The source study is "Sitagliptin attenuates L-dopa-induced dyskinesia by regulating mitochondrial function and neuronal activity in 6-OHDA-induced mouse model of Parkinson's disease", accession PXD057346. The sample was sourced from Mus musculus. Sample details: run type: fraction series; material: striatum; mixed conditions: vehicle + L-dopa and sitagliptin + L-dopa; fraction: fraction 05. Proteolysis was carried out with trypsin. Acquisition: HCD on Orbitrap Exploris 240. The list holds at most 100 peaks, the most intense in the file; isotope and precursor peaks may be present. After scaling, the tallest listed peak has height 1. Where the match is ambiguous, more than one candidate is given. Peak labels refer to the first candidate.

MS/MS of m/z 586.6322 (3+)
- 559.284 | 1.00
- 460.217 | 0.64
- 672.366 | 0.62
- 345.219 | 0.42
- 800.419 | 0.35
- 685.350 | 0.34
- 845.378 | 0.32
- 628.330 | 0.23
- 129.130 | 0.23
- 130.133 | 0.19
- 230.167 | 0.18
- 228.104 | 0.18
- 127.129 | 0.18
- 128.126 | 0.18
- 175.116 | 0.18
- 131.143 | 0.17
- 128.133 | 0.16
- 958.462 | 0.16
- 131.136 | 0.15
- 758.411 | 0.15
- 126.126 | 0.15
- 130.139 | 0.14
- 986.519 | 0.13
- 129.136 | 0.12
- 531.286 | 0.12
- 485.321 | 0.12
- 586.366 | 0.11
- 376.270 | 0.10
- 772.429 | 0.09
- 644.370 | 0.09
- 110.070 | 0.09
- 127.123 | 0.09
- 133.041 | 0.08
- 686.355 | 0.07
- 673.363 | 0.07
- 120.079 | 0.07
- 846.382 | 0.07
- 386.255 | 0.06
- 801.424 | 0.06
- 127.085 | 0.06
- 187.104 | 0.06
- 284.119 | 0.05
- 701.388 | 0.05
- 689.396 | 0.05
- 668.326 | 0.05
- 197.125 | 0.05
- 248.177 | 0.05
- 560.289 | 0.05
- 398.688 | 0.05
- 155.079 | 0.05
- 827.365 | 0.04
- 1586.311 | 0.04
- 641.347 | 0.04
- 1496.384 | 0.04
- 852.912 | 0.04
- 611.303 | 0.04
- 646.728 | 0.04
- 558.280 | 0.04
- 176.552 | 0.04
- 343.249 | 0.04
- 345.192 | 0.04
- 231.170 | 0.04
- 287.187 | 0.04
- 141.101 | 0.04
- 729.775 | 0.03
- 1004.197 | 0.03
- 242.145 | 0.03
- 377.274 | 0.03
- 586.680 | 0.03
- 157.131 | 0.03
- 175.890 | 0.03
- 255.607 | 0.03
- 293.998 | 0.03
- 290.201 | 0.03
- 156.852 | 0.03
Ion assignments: 559.284 b3+ | 460.217 b2+ | 672.366 b4+ | 345.219 y3+ | 800.419 b5+ | 685.350 y7+ | 845.378 y8+ | 628.330 y6+ | 129.130 reporter ion | 130.133 reporter ion | 230.167 intact tag | 127.129 reporter ion | 128.126 reporter ion | 175.116 y1+ | 131.143 reporter ion | 128.133 reporter ion | 958.462 y9+ | 131.136 reporter ion | 126.126 reporter ion | 130.139 reporter ion | 129.136 reporter ion | 531.286 y5+ | 772.429 a5+ | 644.370 a4+ | 127.123 reporter ion | 133.041 C(cam) immonium | 686.355 y7+ isotope | 673.363 b4+ isotope | 846.382 y8+ isotope | 801.424 b5+ isotope | 127.085 internal GP-CO | 284.119 internal PAD | 668.326 y7-NH3+ | 560.289 b3+ isotope | 155.079 internal GP | 827.365 y8-H2O+ | 611.303 y6-NH3+ | 345.192 b1+ | 231.170 intact tag isotope | 242.145 internal IQ
Rank 1: [+229.1629]-DDVIQIC[+57.0215]GPADGIR (0.99)
Molecular formula: C71[13C]4H125N20[15N]O25S
Theoretical neutral mass: 1756.8981 Da
Mass error: -13.2 ppm
Share of listed intensity explained: 78%
Observed mass: 1756.875 Da